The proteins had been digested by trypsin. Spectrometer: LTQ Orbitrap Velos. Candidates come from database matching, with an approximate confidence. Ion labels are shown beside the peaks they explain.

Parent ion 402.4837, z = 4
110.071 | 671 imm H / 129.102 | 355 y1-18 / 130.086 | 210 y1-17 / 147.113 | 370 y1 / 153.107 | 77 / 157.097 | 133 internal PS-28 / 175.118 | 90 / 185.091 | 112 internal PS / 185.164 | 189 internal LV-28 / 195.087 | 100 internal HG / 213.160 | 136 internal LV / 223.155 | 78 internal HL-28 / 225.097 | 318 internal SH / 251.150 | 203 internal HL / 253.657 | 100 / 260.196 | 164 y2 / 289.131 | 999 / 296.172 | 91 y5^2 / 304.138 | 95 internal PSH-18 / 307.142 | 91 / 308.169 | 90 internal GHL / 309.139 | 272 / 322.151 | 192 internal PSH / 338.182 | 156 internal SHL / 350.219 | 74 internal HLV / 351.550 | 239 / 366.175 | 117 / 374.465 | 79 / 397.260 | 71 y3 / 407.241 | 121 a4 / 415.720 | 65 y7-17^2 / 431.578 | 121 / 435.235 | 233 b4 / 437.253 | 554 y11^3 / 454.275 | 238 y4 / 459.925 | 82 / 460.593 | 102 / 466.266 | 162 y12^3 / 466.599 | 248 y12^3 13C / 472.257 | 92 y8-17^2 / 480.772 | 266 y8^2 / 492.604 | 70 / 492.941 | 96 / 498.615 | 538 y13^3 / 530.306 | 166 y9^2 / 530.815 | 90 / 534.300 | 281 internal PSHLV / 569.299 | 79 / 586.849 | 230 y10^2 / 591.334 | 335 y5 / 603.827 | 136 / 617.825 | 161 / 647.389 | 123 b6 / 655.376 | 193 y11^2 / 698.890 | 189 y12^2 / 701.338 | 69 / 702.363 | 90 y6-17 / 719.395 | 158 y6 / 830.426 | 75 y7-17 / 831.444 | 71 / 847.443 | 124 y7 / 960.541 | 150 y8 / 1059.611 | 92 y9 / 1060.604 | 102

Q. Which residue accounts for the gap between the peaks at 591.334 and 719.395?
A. The step is 128.061; glutamine (Q) has residue mass 128.059 and matches it.

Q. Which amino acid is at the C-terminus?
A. K, lysine.

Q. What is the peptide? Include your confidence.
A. LPSHLVIQQHGHLK (prob. 0.99)

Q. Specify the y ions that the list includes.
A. y1, y2, y3, y4, y5, y6, y7, y8, y9, y10, y11, y12 and y13.

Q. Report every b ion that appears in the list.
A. b4 and b6.